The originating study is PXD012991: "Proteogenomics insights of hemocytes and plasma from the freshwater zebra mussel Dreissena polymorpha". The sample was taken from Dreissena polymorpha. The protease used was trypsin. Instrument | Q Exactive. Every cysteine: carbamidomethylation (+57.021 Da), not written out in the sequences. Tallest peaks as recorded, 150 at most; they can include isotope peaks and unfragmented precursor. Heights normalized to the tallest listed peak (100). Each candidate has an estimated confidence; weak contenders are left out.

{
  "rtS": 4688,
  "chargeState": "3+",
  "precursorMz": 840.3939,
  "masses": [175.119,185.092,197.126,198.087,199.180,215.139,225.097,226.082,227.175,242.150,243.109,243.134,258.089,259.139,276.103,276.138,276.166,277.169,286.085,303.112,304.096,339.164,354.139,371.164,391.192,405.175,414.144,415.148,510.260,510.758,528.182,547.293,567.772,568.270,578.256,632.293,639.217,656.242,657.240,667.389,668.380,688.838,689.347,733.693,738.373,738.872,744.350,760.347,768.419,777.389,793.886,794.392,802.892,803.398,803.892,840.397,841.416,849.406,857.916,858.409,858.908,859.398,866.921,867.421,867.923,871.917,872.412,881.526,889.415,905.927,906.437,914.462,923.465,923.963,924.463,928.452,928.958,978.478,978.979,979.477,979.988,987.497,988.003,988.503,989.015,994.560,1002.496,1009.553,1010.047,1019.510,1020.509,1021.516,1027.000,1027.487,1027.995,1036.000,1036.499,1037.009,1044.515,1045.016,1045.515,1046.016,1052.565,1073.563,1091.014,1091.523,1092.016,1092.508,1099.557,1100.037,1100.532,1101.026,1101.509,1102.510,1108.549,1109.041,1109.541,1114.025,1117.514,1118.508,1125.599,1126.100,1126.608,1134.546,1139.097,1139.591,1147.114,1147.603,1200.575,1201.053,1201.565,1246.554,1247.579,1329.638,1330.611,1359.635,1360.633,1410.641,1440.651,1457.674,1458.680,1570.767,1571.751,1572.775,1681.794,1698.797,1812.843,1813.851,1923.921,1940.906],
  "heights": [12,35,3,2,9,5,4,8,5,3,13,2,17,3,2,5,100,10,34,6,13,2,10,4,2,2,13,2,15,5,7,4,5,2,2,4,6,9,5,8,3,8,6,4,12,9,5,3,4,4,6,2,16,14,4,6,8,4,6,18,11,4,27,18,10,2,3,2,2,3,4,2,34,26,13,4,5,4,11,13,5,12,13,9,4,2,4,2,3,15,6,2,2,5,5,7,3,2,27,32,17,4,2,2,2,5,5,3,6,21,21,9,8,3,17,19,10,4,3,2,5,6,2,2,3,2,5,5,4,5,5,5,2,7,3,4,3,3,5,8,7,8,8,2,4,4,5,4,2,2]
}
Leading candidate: (carb)-EMQNQLQEVLEDLETERDTR (75%)
Neutral mass: 2518.160 Da
Fragment matches: 175.119 = y1, 276.166 = y2, 391.192 = y3, 547.293 = y4, 777.389 = y6, 906.437 = y7, 1019.510 = y8, 510.260 = y8²⁺, 1134.546 = y9, 567.772 = y9²⁺, 632.293 = y10²⁺, 688.838 = y11²⁺, 738.373 = y12²⁺, 802.892 = y13²⁺, 866.921 = y14²⁺, 923.465 = y15²⁺, 987.497 = y16²⁺, 1044.515 = y17²⁺, 1108.549 = y18²⁺, 304.096 = b2, 259.139 = y2-NH3, 1002.496 = y8-NH3, 1117.514 = y9-NH3, 1246.554 = y10-NH3, 1359.635 = y11-NH3, 793.886 = y13-H2O²⁺, 857.916 = y14-H2O²⁺, 858.409 = y14-NH3²⁺, 914.462 = y15-H2O²⁺, 978.478 = y16-H2O²⁺, 978.979 = y16-NH3²⁺, 1036.000 = y17-NH3²⁺, 1100.037 = y18-NH3²⁺, 286.085 = b2-H2O, 414.144 = b3-H2O, 528.182 = b4-H2O, 656.242 = b5-H2O, 276.103 = a2, 840.397 = precursor³⁺, 215.139 = LE-CO internal, 242.150 = QL internal, 243.109 = QN internal, 243.134 = LE internal, 277.169 = y2 M+1, 415.148 = b3-H2O M+1, 510.758 = y8²⁺ M+1, 568.270 = y9²⁺ M+1, 657.240 = b5-H2O M+1, 738.872 = y12²⁺ M+1, 794.392 = y13-H2O²⁺ M+1, 803.398 = y13²⁺ M+1, 858.908 = y14-NH3²⁺ M+1, 867.421 = y14²⁺ M+1, 867.923 = y14²⁺ M+2, 923.963 = y15²⁺ M+1, 924.463 = y15²⁺ M+2, 979.477 = y16-NH3²⁺ M+1, 988.003 = y16²⁺ M+1, 988.503 = y16²⁺ M+2, 1020.509 = y8 M+1, 1021.516 = y8 M+2, 1036.499 = y17-NH3²⁺ M+1, 1037.009 = y17-NH3²⁺ M+2, 1045.016 = y17²⁺ M+1, 1045.515 = y17²⁺ M+2, 1046.016 = y17²⁺ M+3, 1100.532 = y18-NH3²⁺ M+1, 1101.026 = y18-NH3²⁺ M+2, 1118.508 = y9-NH3 M+1, 1360.633 = y11-NH3 M+1